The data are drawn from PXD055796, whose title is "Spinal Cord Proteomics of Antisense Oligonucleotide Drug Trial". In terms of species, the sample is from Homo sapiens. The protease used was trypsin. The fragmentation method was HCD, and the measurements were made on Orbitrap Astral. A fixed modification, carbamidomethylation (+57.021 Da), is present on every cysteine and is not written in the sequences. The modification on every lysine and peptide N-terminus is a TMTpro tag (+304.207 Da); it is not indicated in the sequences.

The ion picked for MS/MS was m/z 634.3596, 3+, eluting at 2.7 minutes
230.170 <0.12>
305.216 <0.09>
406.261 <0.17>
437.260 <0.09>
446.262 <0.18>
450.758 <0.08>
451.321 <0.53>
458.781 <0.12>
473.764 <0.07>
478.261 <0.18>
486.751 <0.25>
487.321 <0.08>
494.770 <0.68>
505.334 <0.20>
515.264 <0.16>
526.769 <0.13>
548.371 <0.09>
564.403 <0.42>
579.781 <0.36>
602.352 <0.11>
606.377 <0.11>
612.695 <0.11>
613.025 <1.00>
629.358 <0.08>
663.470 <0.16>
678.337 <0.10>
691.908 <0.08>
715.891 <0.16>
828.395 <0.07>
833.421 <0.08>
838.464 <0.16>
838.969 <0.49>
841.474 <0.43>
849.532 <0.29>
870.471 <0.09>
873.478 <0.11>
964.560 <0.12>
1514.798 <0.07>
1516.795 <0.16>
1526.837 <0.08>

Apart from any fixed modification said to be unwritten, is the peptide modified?
Yep: oxidation on M4.

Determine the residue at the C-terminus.
Lysine [K].

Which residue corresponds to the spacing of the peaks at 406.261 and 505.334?
The match is valine (V): gap 99.073, residue mass 99.068.

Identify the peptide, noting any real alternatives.
TVEM(+15.99)RDGEVIK (very high)

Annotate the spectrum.
451.32  y1
564.40  y2
663.47  y3
849.53  y5
964.56  y6
406.26  b1
505.33  b2
526.77  b6++
487.32  b2-H2O
606.38  a3
613.03  parent-CH4SO+++
305.22  intact tag

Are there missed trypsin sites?
After R5; 1 in total.